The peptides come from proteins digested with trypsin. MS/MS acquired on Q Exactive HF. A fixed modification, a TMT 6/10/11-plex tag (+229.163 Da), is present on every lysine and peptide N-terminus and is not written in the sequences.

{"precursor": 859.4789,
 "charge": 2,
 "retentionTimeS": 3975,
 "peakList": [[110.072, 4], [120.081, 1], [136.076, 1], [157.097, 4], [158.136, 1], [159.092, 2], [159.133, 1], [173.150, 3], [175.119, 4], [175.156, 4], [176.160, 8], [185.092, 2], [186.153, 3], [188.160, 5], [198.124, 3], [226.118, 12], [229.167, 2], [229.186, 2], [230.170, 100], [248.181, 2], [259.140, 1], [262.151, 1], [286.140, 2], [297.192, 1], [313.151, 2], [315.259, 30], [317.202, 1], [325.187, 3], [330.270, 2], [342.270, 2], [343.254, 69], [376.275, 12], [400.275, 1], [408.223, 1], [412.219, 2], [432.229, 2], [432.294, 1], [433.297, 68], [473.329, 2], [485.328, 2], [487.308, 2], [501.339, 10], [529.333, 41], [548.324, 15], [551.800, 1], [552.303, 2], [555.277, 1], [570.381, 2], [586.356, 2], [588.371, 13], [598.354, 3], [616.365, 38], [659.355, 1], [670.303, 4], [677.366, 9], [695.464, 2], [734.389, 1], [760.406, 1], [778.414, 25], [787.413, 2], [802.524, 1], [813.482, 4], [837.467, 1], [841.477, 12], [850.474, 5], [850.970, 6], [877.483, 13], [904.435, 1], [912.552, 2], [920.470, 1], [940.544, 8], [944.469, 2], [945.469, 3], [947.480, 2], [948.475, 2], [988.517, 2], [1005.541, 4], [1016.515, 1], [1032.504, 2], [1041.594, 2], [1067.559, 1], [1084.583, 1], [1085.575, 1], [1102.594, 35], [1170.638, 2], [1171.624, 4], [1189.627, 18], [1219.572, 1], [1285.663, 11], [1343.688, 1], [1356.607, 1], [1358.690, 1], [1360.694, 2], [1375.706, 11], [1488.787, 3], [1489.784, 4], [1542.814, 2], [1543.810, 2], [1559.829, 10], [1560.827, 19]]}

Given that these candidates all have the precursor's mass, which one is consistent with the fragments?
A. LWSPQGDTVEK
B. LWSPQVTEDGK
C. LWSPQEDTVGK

B
How many b and y ions does each candidate match? 11 for A, 19 for B and 14 for C.

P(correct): 99%
Identified fragments:
157.097	internal SP-CO
159.092	immonium W
185.092	internal SP
198.124	internal PQ-CO
226.118	internal PQ
230.170	whole tag
313.151	internal SPQ
315.259	a1+
325.187	internal PQV
343.254	b1+
376.275	y1+
412.219	internal SPQV
433.297	y2+
501.339	a2+
529.333	b2+
548.324	y3+
551.800	y8++
555.277	internal PQVTE
588.371	a3+
598.354	b3-H2O+
616.365	b3+
659.355	y4-H2O+
670.303	internal PQVTED
677.366	y4+
760.406	y5-H2O+
778.414	y5+
813.482	a5+
841.477	b5+
850.474	p-H2O++
850.970	p-NH3++
877.483	y6+
912.552	a6+
940.544	b6+
988.517	y7-NH3+
1005.541	y7+
1041.594	b7+
1084.583	y8-H2O+
1085.575	y8-NH3+
1102.594	y8+
1170.638	b8+
1171.624	y9-H2O+
1189.627	y9+
1285.663	b9+
1358.690	y10-NH3+
1375.706	y10+